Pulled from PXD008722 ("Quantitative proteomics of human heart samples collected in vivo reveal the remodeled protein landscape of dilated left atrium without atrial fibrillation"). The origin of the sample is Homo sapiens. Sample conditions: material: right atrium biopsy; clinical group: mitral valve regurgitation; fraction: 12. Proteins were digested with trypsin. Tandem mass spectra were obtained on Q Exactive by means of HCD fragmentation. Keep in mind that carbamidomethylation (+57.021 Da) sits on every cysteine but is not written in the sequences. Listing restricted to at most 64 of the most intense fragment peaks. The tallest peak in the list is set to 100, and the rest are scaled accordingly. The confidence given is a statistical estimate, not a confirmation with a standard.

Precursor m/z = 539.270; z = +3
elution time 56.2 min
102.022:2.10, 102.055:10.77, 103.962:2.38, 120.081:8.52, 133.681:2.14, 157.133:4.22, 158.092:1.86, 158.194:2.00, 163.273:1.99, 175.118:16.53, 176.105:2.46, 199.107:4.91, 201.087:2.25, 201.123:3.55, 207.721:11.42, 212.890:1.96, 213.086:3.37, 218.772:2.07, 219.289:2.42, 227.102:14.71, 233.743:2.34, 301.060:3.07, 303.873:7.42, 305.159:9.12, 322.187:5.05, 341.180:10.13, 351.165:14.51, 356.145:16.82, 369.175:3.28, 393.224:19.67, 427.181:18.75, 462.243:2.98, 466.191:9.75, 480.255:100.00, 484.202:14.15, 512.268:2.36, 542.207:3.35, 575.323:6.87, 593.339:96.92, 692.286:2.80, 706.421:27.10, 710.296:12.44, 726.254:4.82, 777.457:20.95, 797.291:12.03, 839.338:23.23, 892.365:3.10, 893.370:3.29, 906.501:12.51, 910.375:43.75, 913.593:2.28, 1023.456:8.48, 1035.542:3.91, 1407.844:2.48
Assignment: LN(-nh3)GTDPEEAILSAFR
Chance of being right: 70%
Precursor neutral mass: 1614.788 Da
Identified fragments: 480.255 y4 | 593.339 y5 | 910.375 b9 | 706.421 y6 | 839.338 b8 | 777.457 y7 | 393.224 y3 | 427.181 PEEA internal | 356.145 PEE internal | 175.118 y1 | 227.102 PE internal | 351.165 b4-18 | 484.202 b5 | 906.501 y8 | 710.296 b7 | 102.055 imm. E | 341.180 a4 | 466.191 b5-18 | 305.159 y2-17 | 120.081 imm. F | 1023.456 b10 | 575.323 y5-18 | 322.187 y2 | 199.107 PE-28 internal | 1035.542 y9 | 201.123 LS internal | 213.086 DP internal | 893.370 b9-18 iso1 | 369.175 b4 | 892.365 b9-18 | 462.243 y4-18 | 692.286 b7-18 | 201.087 EA internal | 158.092 y1-17